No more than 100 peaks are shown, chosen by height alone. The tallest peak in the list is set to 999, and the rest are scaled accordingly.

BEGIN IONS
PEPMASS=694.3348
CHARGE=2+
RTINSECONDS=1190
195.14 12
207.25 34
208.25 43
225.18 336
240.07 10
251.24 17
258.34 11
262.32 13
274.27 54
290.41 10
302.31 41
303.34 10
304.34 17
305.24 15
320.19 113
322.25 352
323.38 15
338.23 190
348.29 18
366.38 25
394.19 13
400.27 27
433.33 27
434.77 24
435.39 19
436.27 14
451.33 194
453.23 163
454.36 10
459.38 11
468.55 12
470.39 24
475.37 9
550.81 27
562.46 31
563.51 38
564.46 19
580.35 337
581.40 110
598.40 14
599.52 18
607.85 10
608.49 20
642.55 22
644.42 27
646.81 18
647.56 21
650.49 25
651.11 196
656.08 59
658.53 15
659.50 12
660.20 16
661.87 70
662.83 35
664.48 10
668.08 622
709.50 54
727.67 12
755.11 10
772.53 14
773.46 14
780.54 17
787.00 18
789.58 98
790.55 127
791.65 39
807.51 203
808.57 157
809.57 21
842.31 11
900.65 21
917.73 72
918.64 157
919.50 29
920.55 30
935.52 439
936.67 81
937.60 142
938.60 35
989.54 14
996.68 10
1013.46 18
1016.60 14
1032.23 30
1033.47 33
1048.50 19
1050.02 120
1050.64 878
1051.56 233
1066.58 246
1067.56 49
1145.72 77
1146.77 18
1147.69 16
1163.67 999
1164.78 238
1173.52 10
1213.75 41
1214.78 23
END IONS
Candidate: SHLDQQVEEFR
Confidence in the match: 99%
Molecular formula: C59H90N18O21
Precursor error: +1.6 ppm
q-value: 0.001
Order not fixed by the main ion series: none
Ions assigned: b2-H2O at 207.25 | b2 at 225.18 | b3-H2O at 320.19 | y2 at 322.25 | b3 at 338.23 | y3-H2O at 433.33 | y3 at 451.33 | b4 at 453.23 | b4+i at 454.36 | y4 at 580.35 | b5 at 581.40 | y10(2+) at 651.11 | b6 at 709.50 | y6-H2O at 789.58 | b7-H2O or y6-NH3 at 790.55 | y6 at 807.51 | b8-NH3 at 920.55 | y7 at 935.52 | y7+i at 936.67 | b8 at 937.60 | b8+i at 938.60 | y8-NH3 at 1033.47 | y8 at 1050.64 | y8+i at 1051.56 | b9 at 1066.58 | b9+i at 1067.56 | y9-H2O at 1145.72 | y9-H2O+i at 1146.77 | y9 at 1163.67 | y9+i at 1164.78 | b10 at 1213.75 | b10+i at 1214.78

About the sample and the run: The protease used was trypsin. Tandem mass spectra were obtained on LTQ Orbitrap by means of CID fragmentation. Fragments were measured at unit resolution, so match them within 0.5 m/z.